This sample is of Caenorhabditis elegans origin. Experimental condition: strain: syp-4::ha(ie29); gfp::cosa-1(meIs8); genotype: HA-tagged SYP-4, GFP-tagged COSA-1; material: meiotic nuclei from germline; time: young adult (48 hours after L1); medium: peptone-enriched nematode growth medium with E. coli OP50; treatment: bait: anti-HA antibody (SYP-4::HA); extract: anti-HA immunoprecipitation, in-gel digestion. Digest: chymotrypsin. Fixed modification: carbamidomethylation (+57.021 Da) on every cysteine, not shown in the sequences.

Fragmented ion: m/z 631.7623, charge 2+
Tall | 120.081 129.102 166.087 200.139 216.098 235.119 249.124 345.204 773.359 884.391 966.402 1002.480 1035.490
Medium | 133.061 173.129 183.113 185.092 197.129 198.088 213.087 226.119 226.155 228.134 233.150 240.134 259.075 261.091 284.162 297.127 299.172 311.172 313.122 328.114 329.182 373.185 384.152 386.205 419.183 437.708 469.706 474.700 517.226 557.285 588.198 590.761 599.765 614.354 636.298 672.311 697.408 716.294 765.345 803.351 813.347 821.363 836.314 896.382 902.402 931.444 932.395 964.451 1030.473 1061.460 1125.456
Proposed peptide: HPKPDDM[Oxidation]EMF
Posterior probability: 75%
Competing matches: HPKPDDMEM[Oxidation]F (20%)
Taxon: Caenorhabditis elegans
Fragment assignments, taking the likeliest candidate: y1+ at 166.09; y2+ at 297.13; y9+ at 1125.46; b2+ at 235.12; b7++ at 419.18; b8+ at 966.40; y7-CH4SO+ at 836.31; y9-CH4SO+ at 1061.46; b3-H2O+ at 345.20; b5-H2O+ at 557.29; b6-H2O+ at 672.31; b7-CH4SO+ at 773.36; b8-CH4SO+ at 902.40; b8-H2O++ at 474.70; precursor-CH4SO++ at 599.77; internal PDD at 328.11; F immonium at 120.08